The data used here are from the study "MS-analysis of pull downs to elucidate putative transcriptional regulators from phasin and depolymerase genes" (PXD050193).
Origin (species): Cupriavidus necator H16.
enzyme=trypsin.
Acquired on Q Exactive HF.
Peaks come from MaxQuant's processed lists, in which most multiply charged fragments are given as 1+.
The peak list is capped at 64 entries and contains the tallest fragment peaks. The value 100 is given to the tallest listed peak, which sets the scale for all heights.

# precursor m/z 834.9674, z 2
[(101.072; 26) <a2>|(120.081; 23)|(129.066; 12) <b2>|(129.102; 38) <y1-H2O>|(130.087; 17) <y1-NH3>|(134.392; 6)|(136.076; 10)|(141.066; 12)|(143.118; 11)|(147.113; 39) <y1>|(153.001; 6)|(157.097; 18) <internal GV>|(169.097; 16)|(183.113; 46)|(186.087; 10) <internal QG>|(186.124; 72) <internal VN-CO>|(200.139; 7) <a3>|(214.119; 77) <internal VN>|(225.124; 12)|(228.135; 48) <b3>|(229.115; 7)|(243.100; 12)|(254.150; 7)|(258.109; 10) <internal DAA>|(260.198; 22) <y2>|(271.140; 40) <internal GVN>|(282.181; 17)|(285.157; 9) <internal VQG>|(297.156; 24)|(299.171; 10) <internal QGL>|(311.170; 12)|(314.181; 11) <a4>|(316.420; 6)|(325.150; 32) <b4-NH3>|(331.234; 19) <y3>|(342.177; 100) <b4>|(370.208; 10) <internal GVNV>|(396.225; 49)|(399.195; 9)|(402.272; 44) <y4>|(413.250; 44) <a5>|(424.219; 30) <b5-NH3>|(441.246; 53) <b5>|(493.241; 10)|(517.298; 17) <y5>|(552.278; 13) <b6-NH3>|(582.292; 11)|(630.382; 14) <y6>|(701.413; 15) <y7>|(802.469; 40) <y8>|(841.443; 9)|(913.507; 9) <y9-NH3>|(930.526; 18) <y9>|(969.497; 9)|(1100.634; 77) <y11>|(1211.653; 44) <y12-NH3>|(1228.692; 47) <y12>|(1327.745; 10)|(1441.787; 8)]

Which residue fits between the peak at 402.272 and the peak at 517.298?
It works out to 115.026, which fits aspartate (D) (residue mass 115.027).

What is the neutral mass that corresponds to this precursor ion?
(m/z − 1.00728) × 2 = 1667.920 Da.

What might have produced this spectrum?
1) AGVNVQGLQTALDAAIK (high)

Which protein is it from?
Chaperone protein ClpB (clpB1, Q0K9H5), residues 53 to 69.

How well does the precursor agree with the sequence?
That is an error of -0.2 ppm, since the calculated m/z is 834.9676.